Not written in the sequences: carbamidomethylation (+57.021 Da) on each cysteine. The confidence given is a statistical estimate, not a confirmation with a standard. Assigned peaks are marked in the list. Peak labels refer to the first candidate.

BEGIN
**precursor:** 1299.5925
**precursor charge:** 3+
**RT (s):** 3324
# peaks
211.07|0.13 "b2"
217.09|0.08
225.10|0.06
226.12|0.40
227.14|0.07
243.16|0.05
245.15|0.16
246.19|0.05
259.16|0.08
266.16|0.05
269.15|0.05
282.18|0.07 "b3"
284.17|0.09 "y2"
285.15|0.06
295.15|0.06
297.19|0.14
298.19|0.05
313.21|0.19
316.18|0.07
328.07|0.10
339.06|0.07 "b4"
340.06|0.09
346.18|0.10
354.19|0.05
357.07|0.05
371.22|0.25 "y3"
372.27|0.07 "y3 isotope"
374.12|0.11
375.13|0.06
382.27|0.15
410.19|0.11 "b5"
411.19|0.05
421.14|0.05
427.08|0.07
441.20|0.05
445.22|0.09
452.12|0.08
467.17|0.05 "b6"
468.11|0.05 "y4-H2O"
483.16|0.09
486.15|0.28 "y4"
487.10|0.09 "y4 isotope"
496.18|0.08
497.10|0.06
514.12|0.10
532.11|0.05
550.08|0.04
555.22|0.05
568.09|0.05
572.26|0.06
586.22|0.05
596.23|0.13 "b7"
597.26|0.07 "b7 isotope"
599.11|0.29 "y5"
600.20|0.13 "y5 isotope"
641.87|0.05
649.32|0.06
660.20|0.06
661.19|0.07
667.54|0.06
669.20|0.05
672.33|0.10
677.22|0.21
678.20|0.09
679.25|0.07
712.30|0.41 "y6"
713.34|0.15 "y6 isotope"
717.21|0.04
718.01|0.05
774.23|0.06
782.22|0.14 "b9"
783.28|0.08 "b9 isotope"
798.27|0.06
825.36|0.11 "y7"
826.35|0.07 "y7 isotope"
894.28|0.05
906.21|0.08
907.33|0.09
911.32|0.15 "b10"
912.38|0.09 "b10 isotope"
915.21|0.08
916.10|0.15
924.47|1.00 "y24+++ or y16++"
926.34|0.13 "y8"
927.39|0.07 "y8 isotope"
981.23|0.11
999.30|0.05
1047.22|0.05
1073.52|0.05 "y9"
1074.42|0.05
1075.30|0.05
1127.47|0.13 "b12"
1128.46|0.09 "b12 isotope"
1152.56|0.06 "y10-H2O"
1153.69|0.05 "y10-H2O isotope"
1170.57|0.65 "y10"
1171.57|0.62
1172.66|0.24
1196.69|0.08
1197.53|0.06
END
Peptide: LPAGAGEGEESESFADEEMNPQSSNYPFTILLDSHK
ID confidence: confident
Modifications: none
Molecular formula: C168H250N42O63S
Calculated mass: 3895.7371 Da
Precursor mass error: +4.8 ppm
Cleavages seen: 18 of 35
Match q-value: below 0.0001
Source protein: Putative efflux system protein YvrP (yvrP, O35007)
Location: 267-302

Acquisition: organism=Bacillus subtilis subsp. subtilis NCIB 3610 = ATCC 6051 = DSM 10. The sample: strain: NCIB 3610; material: pellicle biofilm cells; time: 28 h. Cleavage enzyme: trypsin. Precursor fragmentation: HCD. Fragment tolerance: 0.5 m/z.